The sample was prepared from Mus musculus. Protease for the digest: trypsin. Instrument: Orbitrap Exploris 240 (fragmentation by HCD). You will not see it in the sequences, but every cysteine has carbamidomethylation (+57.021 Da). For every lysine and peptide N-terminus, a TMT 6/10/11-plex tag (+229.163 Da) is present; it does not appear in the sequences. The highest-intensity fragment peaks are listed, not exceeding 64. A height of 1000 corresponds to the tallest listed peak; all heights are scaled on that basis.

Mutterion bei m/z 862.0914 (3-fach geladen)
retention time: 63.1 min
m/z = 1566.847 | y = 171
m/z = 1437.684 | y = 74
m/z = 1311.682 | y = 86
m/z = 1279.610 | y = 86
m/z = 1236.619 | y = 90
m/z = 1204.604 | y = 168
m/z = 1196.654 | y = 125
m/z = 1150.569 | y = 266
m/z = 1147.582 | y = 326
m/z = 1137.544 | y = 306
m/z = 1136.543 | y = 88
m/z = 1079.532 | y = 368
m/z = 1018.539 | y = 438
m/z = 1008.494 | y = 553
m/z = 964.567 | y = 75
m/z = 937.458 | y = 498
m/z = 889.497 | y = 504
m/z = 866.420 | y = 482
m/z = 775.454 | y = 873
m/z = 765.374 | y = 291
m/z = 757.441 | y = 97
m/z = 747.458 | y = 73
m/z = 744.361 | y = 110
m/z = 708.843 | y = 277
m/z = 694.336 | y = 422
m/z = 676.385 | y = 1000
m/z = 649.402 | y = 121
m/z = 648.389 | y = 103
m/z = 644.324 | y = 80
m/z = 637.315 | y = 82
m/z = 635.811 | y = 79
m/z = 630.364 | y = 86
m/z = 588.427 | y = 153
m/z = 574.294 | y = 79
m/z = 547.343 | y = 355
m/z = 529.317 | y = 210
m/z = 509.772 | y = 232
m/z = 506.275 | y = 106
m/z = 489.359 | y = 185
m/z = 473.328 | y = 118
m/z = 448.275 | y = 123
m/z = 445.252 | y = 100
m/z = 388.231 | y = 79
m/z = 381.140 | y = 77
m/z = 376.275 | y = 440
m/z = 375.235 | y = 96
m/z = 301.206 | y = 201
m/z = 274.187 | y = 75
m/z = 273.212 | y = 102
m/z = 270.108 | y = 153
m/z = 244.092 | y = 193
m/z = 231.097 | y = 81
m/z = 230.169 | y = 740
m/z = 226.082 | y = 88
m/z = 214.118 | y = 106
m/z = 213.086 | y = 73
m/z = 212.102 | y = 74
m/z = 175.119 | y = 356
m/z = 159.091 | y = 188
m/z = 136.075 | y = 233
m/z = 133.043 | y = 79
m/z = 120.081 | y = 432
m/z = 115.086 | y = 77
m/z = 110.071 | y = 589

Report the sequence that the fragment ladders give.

The precursor ion (m/z 862.0914, charge 3+) has a neutral mass of 2583.252 Da.

With water plus a proton (19.018) as the starting point, the y ladder from the C-terminus reads:
y1 175.119: +156.101 = R
y2 274.187: +99.068 = V
y3 375.235: +101.048 = T
y4 506.275: +131.040 = M
y5 637.315: +131.040 = M
y6 694.336: +57.021 = G
y7 765.374: +71.038 = A
y8 866.420: +101.046 = T
y9 937.458: +71.038 = A
y10 1008.494: +71.036 = A
y11 1079.532: +71.038 = A
y12 1150.569: +71.037 = A
y13 1279.610: +129.041 = E
y15 1437.684: +158.074 = possibly A + S, or G + T
Mass difference, last y ion to MH+: 1146.58 = residues left unassigned

b ladder from the N-terminus, baseline proton = 1.007:
b1 301.206: +300.199 = A with the terminal +229.16
b2 448.275: +147.069 = F
b3 547.343: +99.068 = V
b4 676.385: +129.042 = E
b5 775.454: +99.069 = V
b6 889.497: +114.043 = N
b7 1018.539: +129.042 = E
b8 1147.582: +129.043 = E
b9 1204.604: +57.022 = G

From b 1204.604, y 1279.610 and the neutral mass: 101.05 = T

Record: peptide AFVEVNEEGTEAAAATAGMMTVR, matched; mass 2583.251 Da, calculated.

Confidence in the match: almost certain, 99%
Fragment annotation:
y1	175.119
y2	274.187
y3	375.235
y4	506.275
y5	637.315
y6	694.336
y7	765.374
y8	866.420
y9	937.458
y10	1008.494
y11	1079.532
y12	1150.569
y13	1279.610
y15	1437.684
b1	301.206
b2	448.275
b3	547.343
b4	676.385
b5	775.454
b6	889.497
b7	1018.539
b8	1147.582
b9	1204.604
b5-H2O	757.441
a1	273.212
a4	648.389
a5	747.458
int. TE-H2O	213.086
int. VN	214.118
int. NE-H2O	226.082
int. TE	231.097
int. NE	244.092
imm(F)	120.081
whole tag	230.169